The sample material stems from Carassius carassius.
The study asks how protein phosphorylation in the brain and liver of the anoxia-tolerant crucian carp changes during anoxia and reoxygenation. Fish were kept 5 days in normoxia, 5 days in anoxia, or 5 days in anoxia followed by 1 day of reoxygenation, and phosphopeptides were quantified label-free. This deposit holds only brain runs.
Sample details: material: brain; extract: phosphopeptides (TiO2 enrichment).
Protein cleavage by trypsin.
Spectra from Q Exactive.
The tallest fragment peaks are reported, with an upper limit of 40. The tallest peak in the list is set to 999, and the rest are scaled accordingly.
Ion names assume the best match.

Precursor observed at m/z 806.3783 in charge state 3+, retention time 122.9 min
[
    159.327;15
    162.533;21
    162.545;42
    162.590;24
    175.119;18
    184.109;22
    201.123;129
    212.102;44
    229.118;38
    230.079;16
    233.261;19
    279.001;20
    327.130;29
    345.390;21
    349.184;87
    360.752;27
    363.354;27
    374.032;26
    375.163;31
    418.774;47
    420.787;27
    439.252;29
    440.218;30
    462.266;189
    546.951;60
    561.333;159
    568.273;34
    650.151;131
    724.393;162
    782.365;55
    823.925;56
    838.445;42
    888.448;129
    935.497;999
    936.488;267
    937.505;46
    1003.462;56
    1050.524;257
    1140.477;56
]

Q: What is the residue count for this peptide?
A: It contains 22 residues.

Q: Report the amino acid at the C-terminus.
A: That is arginine (R).

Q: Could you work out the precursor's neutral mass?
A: 2416.113 Da [(m/z − 1.00728) × 3].

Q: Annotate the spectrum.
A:
175.119 y1
184.109 int(NP-CO)
201.123 a2
212.102 int(NP)
229.118 b2
230.079 int(DN)
327.130 int(NPD)
349.184 y3
440.218 b4
462.266 y4
561.333 y5
568.273 int(PDNLQ)
724.393 y6
782.365 b7
838.445 y7
935.497 y8
1050.524 y9

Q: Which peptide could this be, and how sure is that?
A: DLNPDNLQGGDDLDPNYVLSSR - very high

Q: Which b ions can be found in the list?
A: b2, b4 and b7.

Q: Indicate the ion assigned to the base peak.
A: m/z 935.497 corresponds to y8, i.e. the last 8 residues (PNYVLSSR), charge 1+.

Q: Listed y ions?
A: y1, y3, y4, y5, y6, y7, y8 and y9.